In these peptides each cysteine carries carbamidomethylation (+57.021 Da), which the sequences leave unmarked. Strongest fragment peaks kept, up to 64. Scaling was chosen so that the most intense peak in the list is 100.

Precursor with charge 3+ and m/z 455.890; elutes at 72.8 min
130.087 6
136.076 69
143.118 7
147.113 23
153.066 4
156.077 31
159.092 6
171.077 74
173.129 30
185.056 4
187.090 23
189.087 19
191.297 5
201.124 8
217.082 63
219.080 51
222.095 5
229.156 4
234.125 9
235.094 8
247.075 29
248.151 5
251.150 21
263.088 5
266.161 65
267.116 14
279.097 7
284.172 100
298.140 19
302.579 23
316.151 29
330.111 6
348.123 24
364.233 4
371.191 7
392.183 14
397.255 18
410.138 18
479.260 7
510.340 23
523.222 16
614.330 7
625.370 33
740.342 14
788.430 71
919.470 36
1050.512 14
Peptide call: VTDMMYDLIHK
Estimated confidence: firm
Backbone bonds with an ion: 9 of 10
From protein: ACT domain-containing protein (KK1_002252, A0A151SMM2)
Order not shown by the fragments: V1-T2
Annotated peaks: y1-NH3 (130.087), imm. Y (136.076), y1 (147.113), a2 (173.129), int(TD-CO) (189.087), b2 (201.124), int(TD) (217.082), int(DM-CO) (219.080), int(MM-CO) (235.094), int(DM) (247.075), int(IH) (251.150), int(MM) (263.088), y2-H2O (266.161), int(YD) (279.097), y2 (284.172), b3-H2O (298.140), b3 (316.151), int(TDM-H2O) (330.111), int(TDM) (348.123), int(LIH) (364.233), int(YDL) (392.183), y3 (397.255), int(MYD) (410.138), int(DLIH) (479.260), y4 (510.340), int(MYDL) (523.222), y5 (625.370), y6 (788.430), y7 (919.470), y8 (1050.512)

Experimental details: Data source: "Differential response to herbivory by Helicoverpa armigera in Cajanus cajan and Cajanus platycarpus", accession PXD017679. Sample from Cajanus cajan. Conditions of this sample: material: leaf. The peptides result from digestion with trypsin. Spectra were acquired on Q Exactive HF.